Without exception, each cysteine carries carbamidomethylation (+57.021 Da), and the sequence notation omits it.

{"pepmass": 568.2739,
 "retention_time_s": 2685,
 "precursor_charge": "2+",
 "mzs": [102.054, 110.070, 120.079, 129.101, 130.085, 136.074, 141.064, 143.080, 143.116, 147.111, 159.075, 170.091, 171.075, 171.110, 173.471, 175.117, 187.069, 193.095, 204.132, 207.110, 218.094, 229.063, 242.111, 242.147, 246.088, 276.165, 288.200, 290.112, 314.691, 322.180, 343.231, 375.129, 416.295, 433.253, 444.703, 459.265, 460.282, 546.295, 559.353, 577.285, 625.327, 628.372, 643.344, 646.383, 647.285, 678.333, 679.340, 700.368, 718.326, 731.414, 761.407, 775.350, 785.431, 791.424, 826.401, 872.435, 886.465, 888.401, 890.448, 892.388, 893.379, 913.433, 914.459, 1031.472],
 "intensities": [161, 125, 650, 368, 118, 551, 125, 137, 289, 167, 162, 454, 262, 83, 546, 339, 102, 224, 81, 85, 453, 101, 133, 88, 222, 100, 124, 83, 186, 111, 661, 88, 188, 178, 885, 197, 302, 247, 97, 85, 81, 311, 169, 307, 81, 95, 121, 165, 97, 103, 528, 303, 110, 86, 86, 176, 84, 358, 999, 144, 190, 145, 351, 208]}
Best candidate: NMEDSVAITR, near certain, 99%
Formula: C45H78N14O18S
Monoisotopic mass: 1134.5339 Da
Precursor mass error: -0.6 ppm
Matched intensity: 29%
Cleavages seen: 7 of 9
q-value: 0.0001
Stretches of unproven order: N1-M2, A7-I8
Annotated peaks: 102.054 is Imm-E, 175.117 is y1, 218.094 is a2, 229.063 is b2-NH3, 246.088 is b2, 276.165 is y2, 314.691 is y6-H2O²⁺, 375.129 is b3, 460.282 is y4, 559.353 is y5, 628.372 is y6-H2O, 646.383 is y6, 761.407 is y7, 872.435 is y8-H2O, 890.448 is y8

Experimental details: Sample source (organism): Labeo rohita. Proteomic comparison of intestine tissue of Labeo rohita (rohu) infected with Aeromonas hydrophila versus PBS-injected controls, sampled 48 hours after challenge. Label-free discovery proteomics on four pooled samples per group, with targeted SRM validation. Recorded for this sample: material: intestine tissue; treatment: vehicle (PBS injection); time: 48 hours post infection. Digestion was done with trypsin. Which instrument and fragmentation? Orbitrap Fusion and HCD.